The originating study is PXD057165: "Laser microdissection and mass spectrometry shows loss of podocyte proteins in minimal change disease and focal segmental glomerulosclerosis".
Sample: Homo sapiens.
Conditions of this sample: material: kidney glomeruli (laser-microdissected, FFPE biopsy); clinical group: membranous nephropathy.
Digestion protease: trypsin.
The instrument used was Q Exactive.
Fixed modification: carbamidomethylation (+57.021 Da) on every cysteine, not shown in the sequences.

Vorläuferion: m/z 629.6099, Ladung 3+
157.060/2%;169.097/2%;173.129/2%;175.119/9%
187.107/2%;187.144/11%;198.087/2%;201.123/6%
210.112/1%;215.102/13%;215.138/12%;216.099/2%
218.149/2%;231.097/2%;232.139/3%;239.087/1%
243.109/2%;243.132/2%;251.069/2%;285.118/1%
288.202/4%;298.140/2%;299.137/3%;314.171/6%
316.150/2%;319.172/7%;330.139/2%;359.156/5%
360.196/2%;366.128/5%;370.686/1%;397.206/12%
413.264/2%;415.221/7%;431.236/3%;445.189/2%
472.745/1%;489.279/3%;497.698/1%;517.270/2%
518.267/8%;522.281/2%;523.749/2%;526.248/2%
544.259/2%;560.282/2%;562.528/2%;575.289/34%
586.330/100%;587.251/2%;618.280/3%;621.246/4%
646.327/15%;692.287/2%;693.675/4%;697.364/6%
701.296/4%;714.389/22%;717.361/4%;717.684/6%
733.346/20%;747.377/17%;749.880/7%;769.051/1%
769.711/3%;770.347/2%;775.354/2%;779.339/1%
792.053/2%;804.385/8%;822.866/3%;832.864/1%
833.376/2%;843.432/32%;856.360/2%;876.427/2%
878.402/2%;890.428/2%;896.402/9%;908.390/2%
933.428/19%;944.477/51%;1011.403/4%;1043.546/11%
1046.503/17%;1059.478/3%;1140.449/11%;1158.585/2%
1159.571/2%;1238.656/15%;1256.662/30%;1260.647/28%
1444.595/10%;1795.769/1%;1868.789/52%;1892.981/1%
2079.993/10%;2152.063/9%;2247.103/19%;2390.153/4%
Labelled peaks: 175.119 y1; 232.139 y2; 360.196 y3; 431.236 y4; 518.267 y5; 575.289 y6; 646.327 y7; 747.377 y8; 1444.595 y15; 779.339 y16(2+); 822.866 y17(2+); 908.390 y19(2+); 243.109 b3; 330.139 b4; 1011.403 b11; 1140.449 b12; 770.347 y16-H2O(2+)
Possible identities: {"AGNSLAASTAEETAGSAQGR, carrying a calcium ion in place of two protons (+37.947 Da) at an undetermined site": 0.90}
From protein: Laminin subunit beta-2 (LAMB2, P55268)
Taxon: Homo sapiens